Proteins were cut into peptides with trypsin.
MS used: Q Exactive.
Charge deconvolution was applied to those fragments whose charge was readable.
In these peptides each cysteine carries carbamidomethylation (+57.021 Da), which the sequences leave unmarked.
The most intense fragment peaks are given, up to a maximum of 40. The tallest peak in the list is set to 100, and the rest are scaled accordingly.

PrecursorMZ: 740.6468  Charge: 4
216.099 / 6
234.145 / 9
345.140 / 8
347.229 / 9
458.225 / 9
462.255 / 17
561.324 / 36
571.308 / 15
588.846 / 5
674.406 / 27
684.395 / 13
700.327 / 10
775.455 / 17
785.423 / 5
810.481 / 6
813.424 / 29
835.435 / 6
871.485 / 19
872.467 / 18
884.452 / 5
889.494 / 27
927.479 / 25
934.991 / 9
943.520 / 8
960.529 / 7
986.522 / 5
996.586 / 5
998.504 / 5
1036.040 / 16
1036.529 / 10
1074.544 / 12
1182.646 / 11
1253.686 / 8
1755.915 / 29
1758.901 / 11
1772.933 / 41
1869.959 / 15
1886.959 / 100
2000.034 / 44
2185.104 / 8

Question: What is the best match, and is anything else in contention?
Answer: KVDDLLENFLGIRDEELANTLVDLSK, near certain, 99%

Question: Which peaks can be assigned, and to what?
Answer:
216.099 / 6 internal NT
234.145 / 9 y2+
345.140 / 8 none
347.229 / 9 y3+
458.225 / 9 b4+
462.255 / 17 y4+
561.324 / 36 y5+
571.308 / 15 b5+
588.846 / 5 none
674.406 / 27 y6+
684.395 / 13 b6+
700.327 / 10 none
775.455 / 17 y7+
785.423 / 5 none
810.481 / 6 none
813.424 / 29 b7+
835.435 / 6 none
871.485 / 19 y8-H2O+
872.467 / 18 y8-NH3+
884.452 / 5 none
889.494 / 27 y8+
927.479 / 25 b8+
934.991 / 9 none
943.520 / 8 y17++
960.529 / 7 y9+
986.522 / 5 none
996.586 / 5 none
998.504 / 5 none
1036.040 / 16 b18++
1036.529 / 10 none
1074.544 / 12 b9+
1182.646 / 11 none
1253.686 / 8 none
1755.915 / 29 y16-NH3+
1758.901 / 11 none
1772.933 / 41 y16+
1869.959 / 15 none
1886.959 / 100 b16+
2000.034 / 44 b17+
2185.104 / 8 b19+

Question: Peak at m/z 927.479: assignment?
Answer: That's b8+ at m/z 927.479, in other words the first 8 residues (KVDDLLEN), charge 1+.

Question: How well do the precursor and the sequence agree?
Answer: Compared with the calculated m/z (740.6460), the error amounts to +1.1 ppm.

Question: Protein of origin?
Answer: PDZ domain-containing protein (NEMVEDRAFT_v1g93093, A7RTU0), residues 227 to 252.